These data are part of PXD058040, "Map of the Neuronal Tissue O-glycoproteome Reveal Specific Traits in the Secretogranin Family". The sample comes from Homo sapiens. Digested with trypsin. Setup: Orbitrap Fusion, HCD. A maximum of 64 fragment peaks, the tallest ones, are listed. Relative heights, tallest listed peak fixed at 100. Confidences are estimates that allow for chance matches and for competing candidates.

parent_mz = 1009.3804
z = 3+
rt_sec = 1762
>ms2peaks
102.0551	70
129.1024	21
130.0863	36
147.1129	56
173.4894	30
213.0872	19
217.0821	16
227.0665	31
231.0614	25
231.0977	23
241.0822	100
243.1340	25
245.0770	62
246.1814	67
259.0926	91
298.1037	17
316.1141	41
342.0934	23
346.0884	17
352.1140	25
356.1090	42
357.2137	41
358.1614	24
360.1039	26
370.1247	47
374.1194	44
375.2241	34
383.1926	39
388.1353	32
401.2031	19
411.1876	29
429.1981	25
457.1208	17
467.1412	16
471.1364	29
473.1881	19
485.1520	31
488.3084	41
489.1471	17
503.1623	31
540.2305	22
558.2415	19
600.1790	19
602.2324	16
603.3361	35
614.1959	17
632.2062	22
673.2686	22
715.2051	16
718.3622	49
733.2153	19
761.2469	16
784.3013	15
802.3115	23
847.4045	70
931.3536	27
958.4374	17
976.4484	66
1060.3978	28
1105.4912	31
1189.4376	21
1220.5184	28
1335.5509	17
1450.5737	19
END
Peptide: EN(+0.98)AIEDEEEEEEEDDDEEEDDLEVK
Chance of being right: 0.98
PTMs: deamidation on N2
Formula: C119H176N26O66
Precursor mass error: -0.7 ppm
Share of listed intensity explained: 84%
Backbone bonds with an ion: 21 of 24
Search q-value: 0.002
Organism: Homo sapiens
Residues whose order the peaks leave open: E1-N2
Peak identities:
* 147.1129 = y_1
* 246.1814 = y_2
* 375.2241 = y_3
* 488.3084 = y_4
* 603.3361 = y_5
* 718.3622 = y_6
* 847.4045 = y_7
* 976.4484 = y_8
* 1105.4912 = y_9
* 1220.5184 = y_10
* 1335.5509 = y_11
* 1450.5737 = y_12
* 245.0770 = b_2
* 316.1141 = b_3
* 429.1981 = b_4
* 558.2415 = b_5
* 673.2686 = b_6
* 802.3115 = b_7
* 931.3536 = b_8
* 1060.3978 = b_9
* 1189.4376 = b_10
* 129.1024 = y_1-H2O
* 130.0863 = y_1-NH3
* 357.2137 = y_3-H2O
* 958.4374 = y_8-H2O
* 227.0665 = b_2-H2O
* 298.1037 = b_3-H2O
* 411.1876 = b_4-H2O
* 540.2305 = b_5-H2O
* 784.3013 = b_7-H2O
* 102.0551 = a_1
* 217.0821 = a_2
* 401.2031 = a_4
* 231.0614 = internal-DD
* 231.0977 = internal-EE-CO
* 241.0822 = internal-EE-H2O
* 243.1340 = internal-IE
* 259.0926 = internal-EE
* 342.0934 = internal-EDD-H2O
* 346.0884 = internal-DDD
* 356.1090 = internal-EDE-H2O
* 358.1614 = internal-IED
* 360.1039 = internal-EDD
* 370.1247 = internal-EEE-H2O
* 374.1194 = internal-EDE
* 388.1353 = internal-EEE
* 473.1881 = internal-EDDL
* 489.1471 = internal-EEDD
* 503.1623 = internal-EDEE